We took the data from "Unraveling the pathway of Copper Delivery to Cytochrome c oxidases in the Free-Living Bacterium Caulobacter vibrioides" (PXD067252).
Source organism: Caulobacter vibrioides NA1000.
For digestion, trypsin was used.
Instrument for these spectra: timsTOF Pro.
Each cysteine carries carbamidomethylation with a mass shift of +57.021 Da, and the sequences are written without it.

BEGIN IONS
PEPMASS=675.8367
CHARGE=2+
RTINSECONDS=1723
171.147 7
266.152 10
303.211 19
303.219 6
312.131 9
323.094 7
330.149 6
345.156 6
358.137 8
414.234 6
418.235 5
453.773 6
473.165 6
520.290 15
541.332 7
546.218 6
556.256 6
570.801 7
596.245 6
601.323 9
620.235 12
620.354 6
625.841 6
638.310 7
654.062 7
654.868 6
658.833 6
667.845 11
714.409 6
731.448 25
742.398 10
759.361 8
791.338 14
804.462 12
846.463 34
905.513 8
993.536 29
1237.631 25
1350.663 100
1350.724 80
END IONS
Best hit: GGGDAFDLTVDKR (90%)
Theoretical neutral mass: 1349.6575 Da | Cleavages seen: 5 of 12 | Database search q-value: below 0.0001 | From protein: Autotransporter protein (CCNA_00290, A0A0H3C5K7) | Location: 969-981 | Organism: Caulobacter vibrioides | Neutral mass: 1349.659 Da | Order not shown by the fragments: G1-A5, L8-V10, K12-R13
Ions assigned:
* 303.211 = y_2
* 418.235 = y_3
* 731.448 = y_6
* 846.463 = y_7
* 993.536 = y_8
* 358.137 = b_5
* 620.235 = b_7
* 601.323 = y_5-NH3
* 714.409 = y_6-NH3
* 638.310 = y_12-H2O^2+
* 1350.663 = precursor